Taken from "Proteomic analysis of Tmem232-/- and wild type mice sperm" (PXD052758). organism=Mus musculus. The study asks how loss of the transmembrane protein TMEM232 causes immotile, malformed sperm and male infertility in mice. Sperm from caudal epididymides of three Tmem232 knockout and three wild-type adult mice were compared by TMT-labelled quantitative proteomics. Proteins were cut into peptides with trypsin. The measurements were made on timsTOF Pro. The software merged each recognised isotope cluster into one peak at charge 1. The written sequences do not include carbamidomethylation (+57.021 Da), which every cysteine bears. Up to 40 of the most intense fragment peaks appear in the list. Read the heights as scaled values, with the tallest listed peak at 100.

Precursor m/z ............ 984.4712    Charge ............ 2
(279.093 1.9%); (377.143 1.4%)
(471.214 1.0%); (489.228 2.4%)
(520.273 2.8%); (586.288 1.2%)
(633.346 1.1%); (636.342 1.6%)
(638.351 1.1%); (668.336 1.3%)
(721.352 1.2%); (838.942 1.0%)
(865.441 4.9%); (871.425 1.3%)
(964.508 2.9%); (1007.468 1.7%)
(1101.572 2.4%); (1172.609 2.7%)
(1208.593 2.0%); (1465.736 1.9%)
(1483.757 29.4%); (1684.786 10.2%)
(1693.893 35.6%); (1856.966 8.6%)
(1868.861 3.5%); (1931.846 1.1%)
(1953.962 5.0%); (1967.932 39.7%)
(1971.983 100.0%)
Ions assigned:
precursor 1967.932
y14 1684.786
y16 1868.861
b7 638.351
Peptide: VPSPGISFTYCENPMIR (60%) / another sequence or form (40%)
Observed mass: 1966.928 Da